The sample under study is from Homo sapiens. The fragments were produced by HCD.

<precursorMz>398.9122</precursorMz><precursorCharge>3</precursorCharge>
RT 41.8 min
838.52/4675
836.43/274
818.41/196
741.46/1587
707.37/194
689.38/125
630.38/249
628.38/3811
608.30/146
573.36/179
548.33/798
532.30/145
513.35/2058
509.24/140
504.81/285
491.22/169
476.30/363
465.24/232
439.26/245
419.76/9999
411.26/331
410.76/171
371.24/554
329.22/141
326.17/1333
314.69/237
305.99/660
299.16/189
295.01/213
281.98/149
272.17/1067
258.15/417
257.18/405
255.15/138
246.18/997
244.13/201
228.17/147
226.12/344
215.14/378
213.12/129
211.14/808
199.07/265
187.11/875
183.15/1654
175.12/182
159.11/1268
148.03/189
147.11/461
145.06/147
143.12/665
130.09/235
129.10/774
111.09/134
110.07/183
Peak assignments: 175.12 [y1], 272.17 [y2], 513.35 [y4], 257.18 [y4²⁺], 628.38 [y5], 314.69 [y5²⁺], 741.46 [y6], 371.24 [y6²⁺], 838.52 [y7], 419.76 [y7²⁺], 476.30 [y8²⁺], 504.81 [y9²⁺], 548.33 [y10²⁺], 187.11 [b2], 244.13 [b3], 255.15 [y2-NH3], 410.76 [y7-H2O²⁺], 226.12 [b3-H2O], 159.11 [a2], 145.06 [int(SG)], 183.15 [int(LP-CO)], 211.14 [int(LP)], 258.15 [int(SGL)], 326.17 [int(PLD)], 439.26 [int(LPLD)]
Possible sequences:
  VSGLPLDIKPR, probability 0.99
Modifications: none
Error: +1.3 ppm
Species: Homo sapiens
Neutral mass: 1193.715 Da
Residues whose order the peaks leave open: I8-K9